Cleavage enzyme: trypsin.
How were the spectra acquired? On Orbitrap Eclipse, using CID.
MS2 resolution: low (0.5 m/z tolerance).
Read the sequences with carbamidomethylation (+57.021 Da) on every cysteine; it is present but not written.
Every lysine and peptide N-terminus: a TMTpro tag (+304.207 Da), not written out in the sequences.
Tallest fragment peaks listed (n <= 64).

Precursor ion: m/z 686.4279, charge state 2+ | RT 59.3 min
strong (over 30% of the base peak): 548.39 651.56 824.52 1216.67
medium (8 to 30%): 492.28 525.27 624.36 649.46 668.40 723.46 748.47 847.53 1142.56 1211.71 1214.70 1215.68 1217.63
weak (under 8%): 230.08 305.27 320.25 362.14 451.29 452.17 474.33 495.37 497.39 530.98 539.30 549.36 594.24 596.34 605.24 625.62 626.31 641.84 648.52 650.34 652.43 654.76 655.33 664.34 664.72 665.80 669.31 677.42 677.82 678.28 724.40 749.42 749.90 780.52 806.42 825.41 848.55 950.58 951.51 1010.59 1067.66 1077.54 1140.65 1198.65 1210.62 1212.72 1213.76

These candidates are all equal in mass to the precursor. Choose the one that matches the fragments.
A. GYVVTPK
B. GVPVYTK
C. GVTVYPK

(A)

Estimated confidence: 0.99
Annotated peaks:
362.14,b1
451.29,y1
452.17,y1 iso1
497.39,a2
525.27,b2
548.39,y2
549.36,y2 iso1
596.34,a3
624.36,b3
649.46,y3
650.34,y3 iso1
677.42,precursor-H2O 2+
723.46,b4
724.40,b4 iso1
748.47,y4
749.42,y4 iso1
806.42,b5-H2O
824.52,b5
825.41,b5 iso1
847.53,y5
848.55,y5 iso1
1010.59,y6